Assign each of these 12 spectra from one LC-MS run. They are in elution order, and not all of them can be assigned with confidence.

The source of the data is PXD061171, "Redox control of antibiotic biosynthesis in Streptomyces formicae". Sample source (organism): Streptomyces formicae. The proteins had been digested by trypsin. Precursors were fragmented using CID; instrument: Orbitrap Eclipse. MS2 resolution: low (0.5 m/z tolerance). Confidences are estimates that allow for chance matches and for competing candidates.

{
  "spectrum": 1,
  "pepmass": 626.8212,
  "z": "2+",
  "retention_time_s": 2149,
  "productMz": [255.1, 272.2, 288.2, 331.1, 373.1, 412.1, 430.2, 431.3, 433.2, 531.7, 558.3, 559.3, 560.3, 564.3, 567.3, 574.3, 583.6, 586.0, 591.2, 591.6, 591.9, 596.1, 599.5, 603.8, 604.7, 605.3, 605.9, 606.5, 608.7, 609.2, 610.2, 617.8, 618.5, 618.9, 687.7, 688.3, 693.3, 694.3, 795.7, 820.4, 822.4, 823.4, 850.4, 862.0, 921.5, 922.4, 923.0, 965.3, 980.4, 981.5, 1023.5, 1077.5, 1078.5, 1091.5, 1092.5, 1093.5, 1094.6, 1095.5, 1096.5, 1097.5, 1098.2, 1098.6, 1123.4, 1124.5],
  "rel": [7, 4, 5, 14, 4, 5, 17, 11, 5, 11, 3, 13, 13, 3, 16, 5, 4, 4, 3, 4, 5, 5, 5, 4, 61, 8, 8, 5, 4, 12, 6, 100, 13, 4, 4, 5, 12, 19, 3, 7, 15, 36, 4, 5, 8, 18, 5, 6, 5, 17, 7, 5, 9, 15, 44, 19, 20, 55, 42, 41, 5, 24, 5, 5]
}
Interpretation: [+304.2071]-QMEEGTPR selected as M+1
Est. probability: 99%
Alternatives: n/a
Taxon: Streptomyces formicae | Residues the ladder does not order: none
Explained peaks:
mz,ion
255.1,y2-NH3+
272.2,y2+
373.1,y3+
412.1,y4-H2O+
430.2,y4+
433.2,b1+
559.3,y5+
564.3,b2+
688.3,y6+
693.3,b3+
822.4,b4+
980.4,b6+
1077.5,b7+

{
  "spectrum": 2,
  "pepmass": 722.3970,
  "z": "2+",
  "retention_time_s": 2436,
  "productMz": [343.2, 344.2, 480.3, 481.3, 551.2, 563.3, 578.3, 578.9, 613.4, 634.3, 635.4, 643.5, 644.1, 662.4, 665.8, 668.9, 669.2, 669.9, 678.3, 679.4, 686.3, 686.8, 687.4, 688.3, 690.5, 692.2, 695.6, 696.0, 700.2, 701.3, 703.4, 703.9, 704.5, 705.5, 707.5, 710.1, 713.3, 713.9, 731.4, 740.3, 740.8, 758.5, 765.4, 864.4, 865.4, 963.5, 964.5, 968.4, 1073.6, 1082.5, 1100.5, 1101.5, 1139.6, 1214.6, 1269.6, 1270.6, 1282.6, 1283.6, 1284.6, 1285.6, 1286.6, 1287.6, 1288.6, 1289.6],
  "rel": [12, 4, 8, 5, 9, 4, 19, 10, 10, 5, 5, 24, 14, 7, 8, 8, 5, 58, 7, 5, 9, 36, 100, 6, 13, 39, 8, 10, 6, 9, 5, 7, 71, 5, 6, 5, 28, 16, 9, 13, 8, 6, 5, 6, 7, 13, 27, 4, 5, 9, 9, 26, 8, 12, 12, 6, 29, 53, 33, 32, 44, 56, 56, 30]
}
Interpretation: [+304.2071]-GGGSAMVVHPAR selected as M+1
Est. probability: 55%
Alternatives: n/a
Explained peaks:
mz,ion
343.2,y3+
480.3,y4+
563.3,b4+
634.3,b5+
678.3,y6+
765.4,b6+
864.4,b7+
963.5,b8+
1082.5,b9-H2O+
1100.5,b9+

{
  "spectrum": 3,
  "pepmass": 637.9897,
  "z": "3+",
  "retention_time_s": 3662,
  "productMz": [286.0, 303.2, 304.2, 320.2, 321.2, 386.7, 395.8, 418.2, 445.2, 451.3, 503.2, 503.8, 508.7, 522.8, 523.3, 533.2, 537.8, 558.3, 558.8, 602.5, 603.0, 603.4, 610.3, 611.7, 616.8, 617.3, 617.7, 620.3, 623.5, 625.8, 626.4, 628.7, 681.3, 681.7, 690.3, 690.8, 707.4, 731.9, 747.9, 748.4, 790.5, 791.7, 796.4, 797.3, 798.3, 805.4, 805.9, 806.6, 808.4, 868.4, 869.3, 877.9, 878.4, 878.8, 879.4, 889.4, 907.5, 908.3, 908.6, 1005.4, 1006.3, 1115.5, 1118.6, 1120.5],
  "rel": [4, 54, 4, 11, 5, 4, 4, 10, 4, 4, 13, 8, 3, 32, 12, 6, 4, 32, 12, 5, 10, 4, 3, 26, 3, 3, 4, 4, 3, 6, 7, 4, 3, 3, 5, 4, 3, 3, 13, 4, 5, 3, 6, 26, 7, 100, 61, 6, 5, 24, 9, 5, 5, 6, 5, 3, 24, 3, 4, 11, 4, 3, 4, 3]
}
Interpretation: [+304.2071]-GLMTTVHAYTN[+0.9840]DQR
Est. probability: 99%
Alternatives: n/a
Taxon: Streptomyces formicae | Residues the ladder does not order: G1-T4, Y9-T10, Q13-R14
Explained peaks:
mz,ion
303.2,y2+
418.2,y3+
503.2,y8++
522.8,b7++
533.2,y4+
558.3,b8++
603.0,y10++
617.3,y5-NH3+
707.4,b4+
747.9,b11++
790.5,b5-H2O+
791.7,b5-H2O+ M+1
797.3,y6+
798.3,y6+ M+1
805.4,b12++
808.4,b5+
868.4,y7+
907.5,b6+
1005.4,y8+
1006.3,y8+ M+1
1115.5,b8+

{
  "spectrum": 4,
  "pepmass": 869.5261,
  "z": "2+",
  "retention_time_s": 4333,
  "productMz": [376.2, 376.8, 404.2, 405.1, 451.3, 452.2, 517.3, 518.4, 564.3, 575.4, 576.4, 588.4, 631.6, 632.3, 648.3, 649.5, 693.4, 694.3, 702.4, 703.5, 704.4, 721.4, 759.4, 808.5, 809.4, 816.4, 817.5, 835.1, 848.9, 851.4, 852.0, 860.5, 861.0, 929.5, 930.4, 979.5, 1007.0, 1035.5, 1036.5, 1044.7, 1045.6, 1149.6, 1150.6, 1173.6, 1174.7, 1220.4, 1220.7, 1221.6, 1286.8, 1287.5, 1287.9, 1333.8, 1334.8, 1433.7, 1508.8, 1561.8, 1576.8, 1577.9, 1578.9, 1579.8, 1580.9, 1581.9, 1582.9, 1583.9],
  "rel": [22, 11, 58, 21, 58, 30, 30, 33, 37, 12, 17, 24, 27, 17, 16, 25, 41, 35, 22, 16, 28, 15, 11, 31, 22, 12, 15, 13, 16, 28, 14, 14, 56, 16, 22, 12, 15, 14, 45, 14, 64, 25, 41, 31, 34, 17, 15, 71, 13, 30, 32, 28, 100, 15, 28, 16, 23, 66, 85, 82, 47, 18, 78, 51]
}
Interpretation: [+304.2071]-VIANGGIDELK[+304.2071] selected as M+1
Est. probability: 99%
Alternatives: n/a
Taxon: Streptomyces formicae | Residues the ladder does not order: none
Explained peaks:
mz,ion
376.2,a1+
404.2,b1+
405.1,b1+ M+1
451.3,y1+
517.3,b2+
518.4,y7++
564.3,y2+
575.4,y8++
588.4,b3+
693.4,y3+
702.4,b4+
759.4,b5+
808.5,y4+
816.4,b6+
861.0,precursor-NH3++
929.5,b7+
1035.5,y7+
1044.7,b8+
1149.6,y8+
1173.6,b9+
1220.7,y9+
1286.8,b10+
1333.8,y10+

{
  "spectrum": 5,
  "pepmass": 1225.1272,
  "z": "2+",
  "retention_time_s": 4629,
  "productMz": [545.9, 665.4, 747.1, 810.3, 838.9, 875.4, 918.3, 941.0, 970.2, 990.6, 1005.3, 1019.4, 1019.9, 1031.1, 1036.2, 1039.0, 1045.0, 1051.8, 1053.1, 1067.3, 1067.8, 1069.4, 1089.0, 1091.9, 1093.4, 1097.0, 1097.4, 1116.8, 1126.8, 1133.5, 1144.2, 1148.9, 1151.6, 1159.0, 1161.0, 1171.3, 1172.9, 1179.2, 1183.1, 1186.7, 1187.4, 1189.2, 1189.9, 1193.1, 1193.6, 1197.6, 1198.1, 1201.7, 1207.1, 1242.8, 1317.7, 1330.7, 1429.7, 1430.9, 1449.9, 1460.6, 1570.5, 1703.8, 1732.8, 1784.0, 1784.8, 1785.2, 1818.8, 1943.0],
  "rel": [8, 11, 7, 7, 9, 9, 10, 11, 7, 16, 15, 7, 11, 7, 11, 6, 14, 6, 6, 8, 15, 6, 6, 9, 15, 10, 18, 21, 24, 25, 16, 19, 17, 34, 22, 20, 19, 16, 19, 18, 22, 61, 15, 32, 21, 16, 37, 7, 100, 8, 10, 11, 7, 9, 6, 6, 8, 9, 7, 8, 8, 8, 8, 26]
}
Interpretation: [+304.2071]-SDSAPVQ[+0.9840]EVVLTGDDVDLER
Est. probability: 50%
Alternatives: n/a
Explained peaks:
mz,ion
665.4,b4+
918.3,y8+
990.6,b7+
1019.4,y9+
1201.7,b9-NH3+
1317.7,b10+
1330.7,y12+
1430.9,b11+
1703.8,b14+
1818.8,b15+
1943.0,y18+

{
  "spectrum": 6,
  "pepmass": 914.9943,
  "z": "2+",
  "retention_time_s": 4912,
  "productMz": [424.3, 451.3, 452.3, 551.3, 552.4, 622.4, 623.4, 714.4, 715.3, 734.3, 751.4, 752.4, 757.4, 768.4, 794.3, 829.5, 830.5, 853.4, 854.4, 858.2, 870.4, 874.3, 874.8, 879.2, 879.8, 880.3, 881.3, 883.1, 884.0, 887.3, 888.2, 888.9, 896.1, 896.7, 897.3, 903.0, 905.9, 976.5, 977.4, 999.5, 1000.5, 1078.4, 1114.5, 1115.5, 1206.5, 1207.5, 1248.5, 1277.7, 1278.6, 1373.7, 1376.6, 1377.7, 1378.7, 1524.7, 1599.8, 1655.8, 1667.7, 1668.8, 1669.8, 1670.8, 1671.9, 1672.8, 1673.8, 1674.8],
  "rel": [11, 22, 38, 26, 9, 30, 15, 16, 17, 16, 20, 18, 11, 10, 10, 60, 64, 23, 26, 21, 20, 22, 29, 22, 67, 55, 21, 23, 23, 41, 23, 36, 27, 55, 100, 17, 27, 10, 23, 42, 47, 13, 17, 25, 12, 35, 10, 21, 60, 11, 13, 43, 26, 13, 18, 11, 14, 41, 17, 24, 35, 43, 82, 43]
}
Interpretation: [+304.2071]-FVYDFTEGNK[+304.2071] selected as M+1
Est. probability: 95%
Alternatives: n/a
Residues the ladder does not order: G8-N9
Explained peaks:
mz,ion
424.3,a1+
451.3,y1+
452.3,b1+
551.3,b2+
552.4,b2+ M+1
622.4,y3+
623.4,y3+ M+1
714.4,b3+
751.4,y4+
829.5,b4+
976.5,b5+
999.5,y6+
1114.5,y7+
1206.5,b7+
1277.7,y8+
1376.6,y9+
1377.7,b9+
1378.7,b9+ M+1

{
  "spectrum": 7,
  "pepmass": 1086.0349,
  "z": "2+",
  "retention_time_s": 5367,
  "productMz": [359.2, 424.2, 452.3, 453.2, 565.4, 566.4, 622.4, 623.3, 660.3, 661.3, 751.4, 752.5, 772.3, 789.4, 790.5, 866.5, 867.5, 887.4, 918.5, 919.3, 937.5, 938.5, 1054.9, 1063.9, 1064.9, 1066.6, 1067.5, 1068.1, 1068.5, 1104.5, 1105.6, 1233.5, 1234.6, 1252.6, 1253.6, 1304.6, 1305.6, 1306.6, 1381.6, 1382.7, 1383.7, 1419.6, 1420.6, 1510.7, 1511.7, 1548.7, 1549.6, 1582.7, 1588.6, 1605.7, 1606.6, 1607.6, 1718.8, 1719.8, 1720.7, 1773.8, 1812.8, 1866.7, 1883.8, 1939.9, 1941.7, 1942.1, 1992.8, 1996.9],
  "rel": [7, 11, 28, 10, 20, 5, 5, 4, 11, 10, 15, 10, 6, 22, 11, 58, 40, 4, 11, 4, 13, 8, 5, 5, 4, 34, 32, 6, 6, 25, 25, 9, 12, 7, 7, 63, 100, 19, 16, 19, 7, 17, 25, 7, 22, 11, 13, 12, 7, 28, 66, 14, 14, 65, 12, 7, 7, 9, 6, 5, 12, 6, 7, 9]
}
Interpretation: [+304.2071]-FIGEDAEWEEATEALR selected as M+1
Est. probability: 99%
Alternatives: n/a
Taxon: Streptomyces formicae | Residues the ladder does not order: A11-E13, A14-R16
Explained peaks:
mz,ion
359.2,y3+
424.2,a1+
452.3,b1+
453.2,b1+ M+1
565.4,b2+
566.4,b2+ M+1
622.4,b3+
660.3,y6+
751.4,b4+
772.3,y7-NH3+
789.4,y7+
790.5,y7+ M+1
866.5,b5+
867.5,b5+ M+1
918.5,y8+
919.3,y8+ M+1
937.5,b6+
938.5,b6+ M+1
1066.6,b7+
1104.5,y9+
1233.5,y10+
1234.6,b8-H2O+
1252.6,b8+
1253.6,b8+ M+1
1304.6,y11+
1381.6,b9+
1419.6,y12+
1510.7,b10+
1548.7,y13+
1549.6,y13+ M+1
1588.6,y14-NH3+
1605.7,y14+
1718.8,y15+

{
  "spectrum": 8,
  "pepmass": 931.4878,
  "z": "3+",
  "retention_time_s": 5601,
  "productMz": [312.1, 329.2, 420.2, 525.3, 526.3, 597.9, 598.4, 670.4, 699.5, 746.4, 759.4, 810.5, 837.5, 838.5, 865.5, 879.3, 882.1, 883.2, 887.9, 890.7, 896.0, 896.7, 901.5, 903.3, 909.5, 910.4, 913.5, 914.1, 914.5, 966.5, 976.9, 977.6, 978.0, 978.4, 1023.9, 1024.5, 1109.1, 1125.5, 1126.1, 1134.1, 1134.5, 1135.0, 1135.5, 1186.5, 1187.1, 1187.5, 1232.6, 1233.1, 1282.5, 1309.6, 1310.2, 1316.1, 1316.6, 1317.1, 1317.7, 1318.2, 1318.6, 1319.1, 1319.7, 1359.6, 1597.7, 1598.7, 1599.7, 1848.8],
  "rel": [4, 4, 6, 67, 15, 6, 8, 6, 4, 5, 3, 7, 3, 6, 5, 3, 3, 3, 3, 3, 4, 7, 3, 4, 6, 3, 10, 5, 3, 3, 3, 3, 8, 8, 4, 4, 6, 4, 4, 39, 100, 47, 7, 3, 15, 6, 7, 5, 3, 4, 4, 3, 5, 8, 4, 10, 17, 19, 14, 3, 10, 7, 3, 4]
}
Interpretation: [+304.2071]-DGVGLYGPGGASFDWLVRDPVPGR selected as M+1
Est. probability: 90%
Alternatives: n/a
Taxon: Streptomyces formicae | Residues the ladder does not order: G2-L5, P8-F13, W15-D19, P20-V21, P22-R24
Explained peaks:
mz,ion
329.2,y3+
420.2,b1+
525.3,y5+
526.3,y5+ M+1
597.9,y10++
746.4,b5+
909.5,b6+
910.4,b6+ M+1
913.5,y17++
966.5,b7+
1134.5,b19++
1187.1,y23++
1309.6,y11+
1597.7,b14+
1598.7,b14+ M+1

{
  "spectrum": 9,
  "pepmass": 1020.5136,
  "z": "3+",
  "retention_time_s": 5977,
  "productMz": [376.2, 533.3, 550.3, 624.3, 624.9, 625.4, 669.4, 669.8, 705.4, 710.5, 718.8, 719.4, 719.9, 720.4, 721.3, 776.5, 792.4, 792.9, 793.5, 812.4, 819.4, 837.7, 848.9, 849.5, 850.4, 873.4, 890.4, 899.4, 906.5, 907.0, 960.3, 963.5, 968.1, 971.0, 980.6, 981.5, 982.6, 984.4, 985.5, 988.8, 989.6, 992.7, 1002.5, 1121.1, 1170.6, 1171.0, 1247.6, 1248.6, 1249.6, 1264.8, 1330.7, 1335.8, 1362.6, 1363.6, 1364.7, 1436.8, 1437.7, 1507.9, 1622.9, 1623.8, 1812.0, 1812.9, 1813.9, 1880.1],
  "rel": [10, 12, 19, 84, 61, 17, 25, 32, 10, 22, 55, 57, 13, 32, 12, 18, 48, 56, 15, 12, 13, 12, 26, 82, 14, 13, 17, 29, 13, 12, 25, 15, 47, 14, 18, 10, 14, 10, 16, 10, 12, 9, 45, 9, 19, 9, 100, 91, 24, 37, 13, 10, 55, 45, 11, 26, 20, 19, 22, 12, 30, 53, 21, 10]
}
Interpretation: [+304.2071]-SGTPTTPYDLVFLDPPYAVSDDDLR selected as M+1
Est. probability: 90%
Alternatives: n/a
Taxon: Streptomyces formicae | Residues the ladder does not order: S1-T3, P4-T6, P7-V11, P15-Y17, S20-R25
Explained peaks:
mz,ion
550.3,b3+
624.3,y11++
720.4,y6+
721.3,y6+ M+1
792.4,b12++
819.4,y7+
848.9,b13++
849.5,b6+
850.4,b6+ M+1
873.4,y8-NH3+
890.4,y8+
906.5,b14++
1170.6,b19++
1247.6,y11+
1248.6,y11+ M+1
1362.6,y12+
1363.6,y12+ M+1
1436.8,b11+
1437.7,b11+ M+1
1622.9,y14+
1623.8,y14+ M+1
1812.0,b14+

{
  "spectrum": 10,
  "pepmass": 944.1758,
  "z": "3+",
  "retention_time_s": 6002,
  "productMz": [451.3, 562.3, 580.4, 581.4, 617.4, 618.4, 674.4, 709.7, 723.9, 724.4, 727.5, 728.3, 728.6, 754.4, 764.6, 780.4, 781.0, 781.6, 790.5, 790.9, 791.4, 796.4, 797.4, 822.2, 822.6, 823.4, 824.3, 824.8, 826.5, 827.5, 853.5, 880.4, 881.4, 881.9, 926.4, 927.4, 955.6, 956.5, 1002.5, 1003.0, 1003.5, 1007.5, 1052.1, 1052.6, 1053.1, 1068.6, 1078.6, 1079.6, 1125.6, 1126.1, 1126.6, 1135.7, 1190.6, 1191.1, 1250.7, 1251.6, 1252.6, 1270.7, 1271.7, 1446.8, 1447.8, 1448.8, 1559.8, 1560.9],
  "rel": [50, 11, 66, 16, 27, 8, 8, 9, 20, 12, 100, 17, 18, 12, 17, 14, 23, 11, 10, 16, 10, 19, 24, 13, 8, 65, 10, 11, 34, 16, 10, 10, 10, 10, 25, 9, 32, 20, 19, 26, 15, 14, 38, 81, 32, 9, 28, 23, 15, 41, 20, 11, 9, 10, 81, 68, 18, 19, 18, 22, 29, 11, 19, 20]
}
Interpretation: [+304.2071]-NVVFDQAGDPVLSDIEVFEK[+304.2071] selected as M+1
Est. probability: 85%
Alternatives: n/a
Taxon: Streptomyces formicae | Residues the ladder does not order: N1-V3, D5-Q6, S13-D14
Explained peaks:
mz,ion
451.3,y1+
580.4,y2+
581.4,y2+ M+1
617.4,b3+
618.4,b3+ M+1
674.4,b10++
723.9,b11++
727.5,y3+
764.6,b4+
780.4,b12++
790.5,y11++
826.5,y4+
827.5,y4+ M+1
881.9,b14++
955.6,y5+
956.5,y5+ M+1
1003.0,b16++
1007.5,b6+
1052.1,b17++
1068.6,y6+
1078.6,b7+
1079.6,b7+ M+1
1126.1,b18++
1135.7,b8+
1190.6,b19++
1250.7,b9+
1251.6,b9+ M+1
1270.7,y8+
1271.7,y8+ M+1
1446.8,b11+
1559.8,b12+
1560.9,b12+ M+1

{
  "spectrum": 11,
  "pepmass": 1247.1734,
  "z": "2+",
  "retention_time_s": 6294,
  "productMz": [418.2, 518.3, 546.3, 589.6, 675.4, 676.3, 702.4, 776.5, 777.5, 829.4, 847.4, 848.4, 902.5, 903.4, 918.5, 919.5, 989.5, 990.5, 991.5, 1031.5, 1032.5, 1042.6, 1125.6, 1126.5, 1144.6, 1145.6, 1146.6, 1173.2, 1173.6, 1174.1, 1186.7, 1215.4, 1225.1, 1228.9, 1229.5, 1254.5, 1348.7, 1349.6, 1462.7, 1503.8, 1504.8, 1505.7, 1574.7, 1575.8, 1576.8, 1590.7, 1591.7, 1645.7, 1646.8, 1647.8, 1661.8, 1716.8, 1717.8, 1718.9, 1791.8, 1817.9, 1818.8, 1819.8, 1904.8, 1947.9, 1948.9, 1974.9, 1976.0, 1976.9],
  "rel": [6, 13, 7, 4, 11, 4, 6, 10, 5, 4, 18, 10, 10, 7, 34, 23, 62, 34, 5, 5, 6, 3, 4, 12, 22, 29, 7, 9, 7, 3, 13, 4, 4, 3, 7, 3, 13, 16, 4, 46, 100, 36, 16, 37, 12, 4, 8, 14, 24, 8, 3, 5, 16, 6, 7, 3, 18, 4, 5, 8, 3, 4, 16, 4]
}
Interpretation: [+304.2071]-IGAETAAAPFDIEAELAPVFR selected as M+1
Est. probability: 99%
Alternatives: n/a
Taxon: Streptomyces formicae | Residues the ladder does not order: G2-A3, P9-D11, L16-A17, P18-R21
Explained peaks:
mz,ion
418.2,b1+
518.3,y4+ or a3+
546.3,b3+
675.4,b4+
676.3,b4+ M+1
702.4,y6+
776.5,b5+
777.5,b5+ M+1
829.4,b6-H2O+
847.4,b6+
848.4,b6+ M+1
902.5,y8+
903.4,y8+ M+1
918.5,b7+
919.5,b7+ M+1
989.5,b8+
990.5,b8+ M+1
1031.5,y9+
1126.5,y10-H2O+
1144.6,y10+
1348.7,b11+
1503.8,y13+
1574.7,y14+
1590.7,b13+
1645.7,y15+
1661.8,b14+
1716.8,y16+
1817.9,y17+
1974.9,b17+

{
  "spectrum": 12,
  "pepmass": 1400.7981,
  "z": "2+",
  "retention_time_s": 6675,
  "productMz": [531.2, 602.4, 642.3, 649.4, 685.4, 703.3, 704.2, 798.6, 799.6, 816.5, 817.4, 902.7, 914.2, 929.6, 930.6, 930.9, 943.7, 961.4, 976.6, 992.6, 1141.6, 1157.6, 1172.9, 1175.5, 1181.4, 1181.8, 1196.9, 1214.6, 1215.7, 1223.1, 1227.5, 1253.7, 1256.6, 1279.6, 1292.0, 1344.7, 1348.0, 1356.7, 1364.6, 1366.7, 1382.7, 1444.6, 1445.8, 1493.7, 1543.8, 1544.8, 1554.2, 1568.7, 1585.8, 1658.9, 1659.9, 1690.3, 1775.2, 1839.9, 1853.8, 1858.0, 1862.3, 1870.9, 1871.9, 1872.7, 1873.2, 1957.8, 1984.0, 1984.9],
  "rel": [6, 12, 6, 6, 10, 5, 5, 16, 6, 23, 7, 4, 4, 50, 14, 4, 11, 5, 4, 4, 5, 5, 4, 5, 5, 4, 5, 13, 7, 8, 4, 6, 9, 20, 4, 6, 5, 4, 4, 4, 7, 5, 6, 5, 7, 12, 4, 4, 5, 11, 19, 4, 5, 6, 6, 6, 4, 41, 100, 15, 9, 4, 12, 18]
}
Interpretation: [+304.2071]-LLATLLPDDVTEGTISTLPIAWR selected as M+1
Est. probability: 99%
Alternatives: n/a
Taxon: Streptomyces formicae | Residues the ladder does not order: L1-L2, P7-D8, T11-E12, T14-I15, S16-L18, P19-R23
Explained peaks:
mz,ion
531.2,b2+
602.4,b3+
642.3,y5+
685.4,b4-H2O+
703.3,b4+
798.6,b5-H2O+
799.6,b5-H2O+ M+1
816.5,b5+
817.4,b5+ M+1
929.6,b6+
930.6,b6+ M+1
943.7,y8+
992.6,y18++
1141.6,b8+
1157.6,y10+
1214.6,y11+
1215.7,y11+ M+1
1256.6,b9+
1444.6,y13+
1543.8,y14+
1585.8,b12+
1658.9,y15+
1853.8,y17-NH3+
1870.9,y17+
1984.0,y18+
1984.9,y18+ M+1